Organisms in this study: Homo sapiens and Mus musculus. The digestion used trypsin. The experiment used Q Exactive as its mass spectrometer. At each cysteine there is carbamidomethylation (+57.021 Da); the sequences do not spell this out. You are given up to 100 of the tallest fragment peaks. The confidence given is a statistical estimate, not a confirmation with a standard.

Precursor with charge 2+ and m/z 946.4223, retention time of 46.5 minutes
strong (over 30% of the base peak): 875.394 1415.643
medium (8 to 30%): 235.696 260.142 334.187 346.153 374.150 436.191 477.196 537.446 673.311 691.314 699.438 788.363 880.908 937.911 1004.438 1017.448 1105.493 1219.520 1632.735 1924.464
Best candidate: MKGCPVNTEPSGPTCEK (99%)
Chemical formula: C76H126N22O28S3 | Mass error: +1.4 ppm | Matched intensity: 78% | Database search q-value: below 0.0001 | Source protein: Holocytochrome c-type synthase (HCCS, P53701) | Species: Homo sapiens | Precursor neutral mass: 1890.830 Da | Order not shown by the fragments: G3-C4, P5-V6, P10-S11, G12-T14, C15-K17
Labelled peaks: y3 436.191 | y6 691.314 | y8 875.394 | y9 1004.438 | y10 1105.493 | y11 1219.520 | y13 1415.643 | y16^2+ 880.908 | b2 260.142 | b4 477.196 | b6 673.311 | b9 1017.448 | precursor-NH3^2+ 937.911 | int KGC 346.153